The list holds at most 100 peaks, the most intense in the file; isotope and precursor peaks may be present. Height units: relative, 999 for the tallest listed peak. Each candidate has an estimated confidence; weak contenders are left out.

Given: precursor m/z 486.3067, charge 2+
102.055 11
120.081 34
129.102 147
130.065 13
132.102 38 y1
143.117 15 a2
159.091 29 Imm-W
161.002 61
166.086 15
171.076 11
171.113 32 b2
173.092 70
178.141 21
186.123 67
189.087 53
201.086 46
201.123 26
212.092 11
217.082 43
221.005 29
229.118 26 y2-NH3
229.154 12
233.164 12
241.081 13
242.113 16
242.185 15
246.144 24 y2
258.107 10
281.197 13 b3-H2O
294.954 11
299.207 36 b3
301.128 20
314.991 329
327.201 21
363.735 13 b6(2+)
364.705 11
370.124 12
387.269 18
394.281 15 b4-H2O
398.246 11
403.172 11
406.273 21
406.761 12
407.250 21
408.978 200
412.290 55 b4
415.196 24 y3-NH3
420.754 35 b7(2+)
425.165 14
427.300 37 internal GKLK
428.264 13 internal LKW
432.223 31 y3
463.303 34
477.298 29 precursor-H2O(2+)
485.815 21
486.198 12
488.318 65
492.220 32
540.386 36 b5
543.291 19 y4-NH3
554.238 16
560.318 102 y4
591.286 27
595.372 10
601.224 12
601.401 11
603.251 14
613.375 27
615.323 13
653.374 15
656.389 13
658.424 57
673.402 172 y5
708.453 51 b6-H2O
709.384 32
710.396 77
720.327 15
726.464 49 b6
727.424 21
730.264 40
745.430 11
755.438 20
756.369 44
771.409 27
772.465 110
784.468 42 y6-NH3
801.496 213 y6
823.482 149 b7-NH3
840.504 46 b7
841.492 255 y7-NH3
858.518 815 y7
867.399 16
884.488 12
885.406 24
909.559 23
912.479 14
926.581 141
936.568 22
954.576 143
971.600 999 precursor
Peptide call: LGKLKWNL
Conf.: 0.99
Not ruled out: -
Calculated mass: 970.5964 Da
Precursor error: +2.5 ppm
Matched intensity: 57%
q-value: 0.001
Order not shown by the fragments: none
Likely co-fragmented peptide: AENGLTVRL (2+), giving b2 201.086, y3 387.269, y4 488.318, y5 601.401, y6 658.424, y7 772.465

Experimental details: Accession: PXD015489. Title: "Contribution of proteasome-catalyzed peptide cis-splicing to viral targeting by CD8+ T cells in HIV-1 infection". The biological material was derived from Homo sapiens. Sample conditions: strain: C8166; material: T cell line cells; treatment: HIV-1 IIIB infection; extract: HLA class I-bound peptides (W6/32 immunoprecipitation). Undigested sample; no protease applied. The measurements were made on Orbitrap Fusion Lumos.